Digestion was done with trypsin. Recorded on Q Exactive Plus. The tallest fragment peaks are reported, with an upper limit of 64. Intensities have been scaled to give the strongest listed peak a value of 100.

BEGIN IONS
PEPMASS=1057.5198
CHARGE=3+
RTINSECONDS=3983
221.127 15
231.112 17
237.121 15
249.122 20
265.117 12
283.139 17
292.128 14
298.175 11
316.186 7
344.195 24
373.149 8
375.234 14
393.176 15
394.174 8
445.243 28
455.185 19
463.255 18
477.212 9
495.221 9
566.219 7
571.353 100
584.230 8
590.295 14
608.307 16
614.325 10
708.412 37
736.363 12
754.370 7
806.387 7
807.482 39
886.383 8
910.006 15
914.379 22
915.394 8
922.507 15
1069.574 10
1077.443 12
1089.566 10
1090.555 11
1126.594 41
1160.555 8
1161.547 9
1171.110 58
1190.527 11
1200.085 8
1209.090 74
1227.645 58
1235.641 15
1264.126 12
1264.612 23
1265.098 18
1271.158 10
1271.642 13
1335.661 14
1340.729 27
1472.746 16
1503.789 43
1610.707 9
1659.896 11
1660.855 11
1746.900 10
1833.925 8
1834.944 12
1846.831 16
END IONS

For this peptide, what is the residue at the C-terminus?
Arginine, written R.

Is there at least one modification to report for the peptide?
No reportable modification.

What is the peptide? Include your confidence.
FTITYQPGQGDESSGVYITGFDVHPVSIR
Estimated probability: 99%

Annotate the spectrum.
571.353 y5
1209.090 y23^2
1227.645 y11
1503.789 y13
1126.594 y10
807.482 y7
708.412 y6
445.243 b4-18
1340.729 y12
344.195 b3-18
1264.612 y24-17^2
249.122 b2
455.185 internal PGQGD
463.255 b4
283.139 internal QPG
231.112 b2-18
608.307 b5-18
922.507 y8
237.121 internal TY-28
393.176 internal TYQ
221.127 a2
375.234 y3
292.128 internal YQ
265.117 internal TY
736.363 b6-18
1659.896 y15
298.175 internal TIT-18
1069.574 y9
614.325 y11^2
1746.900 y16
1833.925 y17
1200.085 y23-18^2
1160.555 y22^2
584.230 internal PGQGDE
754.370 b6
316.186 internal TIT